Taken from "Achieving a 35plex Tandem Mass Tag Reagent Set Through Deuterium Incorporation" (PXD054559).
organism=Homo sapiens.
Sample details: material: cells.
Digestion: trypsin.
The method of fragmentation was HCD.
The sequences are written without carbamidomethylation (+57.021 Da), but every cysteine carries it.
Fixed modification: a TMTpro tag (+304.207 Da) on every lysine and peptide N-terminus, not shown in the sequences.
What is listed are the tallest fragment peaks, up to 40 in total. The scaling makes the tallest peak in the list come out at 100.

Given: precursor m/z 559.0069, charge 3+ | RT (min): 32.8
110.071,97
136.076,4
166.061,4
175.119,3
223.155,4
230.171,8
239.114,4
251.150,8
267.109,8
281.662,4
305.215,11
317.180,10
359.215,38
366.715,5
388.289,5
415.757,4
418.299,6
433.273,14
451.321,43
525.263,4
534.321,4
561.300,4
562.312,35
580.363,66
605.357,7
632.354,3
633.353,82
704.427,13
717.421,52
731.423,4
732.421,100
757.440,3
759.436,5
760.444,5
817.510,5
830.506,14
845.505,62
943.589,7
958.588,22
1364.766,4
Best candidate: QEAVLLHEK (99%)
Modified residues: only the fixed ones | Error: +1.6 ppm | Matched intensity: 90% | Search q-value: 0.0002 | From protein: Intraflagellar transport protein 74 homolog (IFT74, Q96LB3) | Order taken from the database: none
Peak annotations:
m/z 110.07: H immonium
m/z 223.16: int. LH-CO
m/z 239.11: int. HE-CO
m/z 251.15: int. LH
m/z 267.11: int. HE
m/z 305.22: intact tag
m/z 359.22: y3++
m/z 415.76: y4++
m/z 433.27: b1
m/z 451.32: y1
m/z 534.32: a2
m/z 562.31: b2
m/z 580.36: y2
m/z 605.36: a3
m/z 633.35: b3
m/z 704.43: a4
m/z 717.42: y3
m/z 732.42: b4
m/z 817.51: a5
m/z 830.51: y4
m/z 845.51: b5
m/z 943.59: y5
m/z 958.59: b6